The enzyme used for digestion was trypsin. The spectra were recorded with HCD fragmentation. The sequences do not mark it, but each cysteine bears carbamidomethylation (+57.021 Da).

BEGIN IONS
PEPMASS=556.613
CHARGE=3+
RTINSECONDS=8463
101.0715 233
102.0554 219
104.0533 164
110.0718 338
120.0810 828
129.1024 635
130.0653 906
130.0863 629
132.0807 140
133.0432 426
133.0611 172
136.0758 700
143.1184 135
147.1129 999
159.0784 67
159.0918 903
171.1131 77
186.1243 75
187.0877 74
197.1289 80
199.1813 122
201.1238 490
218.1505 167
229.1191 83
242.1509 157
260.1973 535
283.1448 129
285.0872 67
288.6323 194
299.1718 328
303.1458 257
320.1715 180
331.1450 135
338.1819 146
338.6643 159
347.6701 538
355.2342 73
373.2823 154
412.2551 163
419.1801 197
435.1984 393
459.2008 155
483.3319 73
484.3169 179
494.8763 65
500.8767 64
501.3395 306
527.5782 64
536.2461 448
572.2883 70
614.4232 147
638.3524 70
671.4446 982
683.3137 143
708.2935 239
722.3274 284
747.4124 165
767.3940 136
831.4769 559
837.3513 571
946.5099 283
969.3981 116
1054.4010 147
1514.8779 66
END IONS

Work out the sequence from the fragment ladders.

Neutral mass 1666.817 Da (precursor m/z 556.613, 3+).

y series, C-terminal residue first, counted from water plus a proton (19.018):
y1 147.1129: +128.0951 = K
y2 260.1973: +113.0844 = L/I
y3 373.2823: +113.0850 = L/I
y4 501.3395: +128.0572 = Q
y5 614.4232: +113.0837 = L/I
y6 671.4446: +57.0214 = G
y7 831.4769: +160.0323 = C(+57.02)
y8 946.5099: +115.0330 = D
From: last y ion; to: whole peptide (MH+); difference: 721.31 = a gap, left open

From the N-terminus, the b series, with one proton (1.007) as its origin:
b2 320.1715: +319.1642 = a gap consistent with R + Y
b3 435.1984: +115.0269 = possibly D
b4 536.2461: +101.0477 = T
b5 722.3274: +186.0813 = W
b6 837.3513: +115.0239 = D
b8 1054.4010: +217.0497 = a gap consistent with C(+57.02) + G

Putting the steps together: [319.1642][115.0269]TWDCGLQLLK. This is not a full sequence. Read L as L or I.

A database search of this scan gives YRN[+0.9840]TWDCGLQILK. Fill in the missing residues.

319.1642 = YR (calculated 319.164)
115.0269 = N[+0.9840] (calculated 115.027)
Calculated mass 1666.814 Da; observed 1666.817 Da.

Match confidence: almost certain
Matched peaks:
101.0715  immonium Q
129.1024  y1-H2O
130.0863  y1-NH3
133.0432  immonium C(cam)
136.0758  immonium Y
143.1184  int(GL-CO)
147.1129  y1
159.0918  immonium W
171.1131  int(GL)
242.1509  int(LQ)
260.1973  y2
299.1718  int(GLQ)
303.1458  b2-NH3
320.1715  b2
331.1450  int(CGL)
355.2342  int(LQI)
373.2823  y3
412.2551  int(GLQI)
419.1801  b6^2
435.1984  b3
459.2008  int(CGLQ)
483.3319  y4-H2O
484.3169  y4-NH3
501.3395  y4
536.2461  b4
614.4232  y5
671.4446  y6
722.3274  b5
831.4769  y7
837.3513  b6
946.5099  y8
1054.4010  b8